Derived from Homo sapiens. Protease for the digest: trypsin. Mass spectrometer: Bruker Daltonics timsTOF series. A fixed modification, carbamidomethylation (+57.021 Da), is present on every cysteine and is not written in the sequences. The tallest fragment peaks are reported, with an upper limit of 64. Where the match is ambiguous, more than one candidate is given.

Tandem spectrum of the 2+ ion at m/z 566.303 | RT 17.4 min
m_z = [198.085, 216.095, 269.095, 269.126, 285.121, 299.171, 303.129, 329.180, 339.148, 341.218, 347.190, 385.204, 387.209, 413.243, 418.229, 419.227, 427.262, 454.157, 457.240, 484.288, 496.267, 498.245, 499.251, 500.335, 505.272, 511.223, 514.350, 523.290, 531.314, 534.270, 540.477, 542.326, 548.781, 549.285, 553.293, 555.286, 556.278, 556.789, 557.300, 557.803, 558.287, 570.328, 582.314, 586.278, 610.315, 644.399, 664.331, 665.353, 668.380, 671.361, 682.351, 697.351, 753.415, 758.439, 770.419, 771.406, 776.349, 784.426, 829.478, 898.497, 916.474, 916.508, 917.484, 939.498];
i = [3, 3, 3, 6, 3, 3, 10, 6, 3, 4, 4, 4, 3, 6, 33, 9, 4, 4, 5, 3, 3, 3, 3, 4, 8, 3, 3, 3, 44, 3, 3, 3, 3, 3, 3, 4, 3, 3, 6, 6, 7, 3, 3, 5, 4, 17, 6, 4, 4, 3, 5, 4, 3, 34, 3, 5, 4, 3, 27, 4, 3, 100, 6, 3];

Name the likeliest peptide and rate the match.
SQSANLLAEAK
Probability: 99%

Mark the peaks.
{"b2-H2O": 198.085, "b2": 216.095, "b3-H2O": 285.121, "int ANL": 299.171, "b3": 303.129, "y3-H2O": 329.180, "int NLL": 341.218, "y3": 347.190, "y4": 418.229, "y5": 531.314, "parent-H2O 2+": 557.300, "parent-H2O 2+ M+1": 557.803, "y6": 644.399, "b7-NH3": 697.351, "y7": 758.439, "y8": 829.478, "y9-H2O": 898.497, "y9": 916.508}

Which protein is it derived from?
Immunoglobulin G-binding protein A (spa, P38507, Staphylococcus aureus), residues 192 to 202.

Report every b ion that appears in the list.
b2 and b3.

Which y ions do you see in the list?
y3, y4, y5, y6, y7, y8 and y9.

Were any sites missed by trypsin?
There are none.